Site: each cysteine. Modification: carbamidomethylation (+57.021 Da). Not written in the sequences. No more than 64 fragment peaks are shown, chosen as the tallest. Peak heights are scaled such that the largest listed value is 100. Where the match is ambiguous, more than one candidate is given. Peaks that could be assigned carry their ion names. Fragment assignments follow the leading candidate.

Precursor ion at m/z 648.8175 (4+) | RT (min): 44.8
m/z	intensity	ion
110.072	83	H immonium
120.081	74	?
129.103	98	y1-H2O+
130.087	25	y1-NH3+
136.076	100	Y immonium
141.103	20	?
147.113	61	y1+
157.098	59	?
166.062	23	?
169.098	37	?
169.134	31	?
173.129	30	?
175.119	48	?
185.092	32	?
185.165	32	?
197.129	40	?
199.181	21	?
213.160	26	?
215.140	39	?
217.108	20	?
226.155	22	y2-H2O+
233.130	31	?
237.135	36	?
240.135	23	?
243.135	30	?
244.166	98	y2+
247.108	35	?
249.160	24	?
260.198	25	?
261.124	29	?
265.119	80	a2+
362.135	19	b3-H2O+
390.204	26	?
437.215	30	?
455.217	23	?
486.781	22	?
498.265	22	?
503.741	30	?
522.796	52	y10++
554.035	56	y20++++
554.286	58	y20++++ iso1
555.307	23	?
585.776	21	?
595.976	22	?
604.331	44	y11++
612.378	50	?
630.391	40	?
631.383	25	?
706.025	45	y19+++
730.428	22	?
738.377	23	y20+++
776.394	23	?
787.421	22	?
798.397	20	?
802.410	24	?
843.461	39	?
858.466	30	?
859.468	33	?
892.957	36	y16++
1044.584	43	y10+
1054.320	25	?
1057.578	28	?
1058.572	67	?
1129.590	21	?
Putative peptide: EYSPPYAPSHQQYPPSHATPLPK
How sure: high
Not ruled out: none close
Modified residues: none
Elemental formula: C120H170N30O35
Error: -1.4 ppm
Explained intensity: 39%
Protein: Zinc finger CCCH domain-containing protein 4 (ZC3H4, Q9UPT8)
Neutral mass: 2591.241 Da
Order not shown by the fragments: E1-S3, P5-A7, P8-Q12, P14-L21

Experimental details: Origin (species): Homo sapiens. Recorded for this sample: material: bladder tissue; method: LC-MS/MS, Q Exactive HF. The sample was digested using trypsin. Peptides were fragmented with HCD.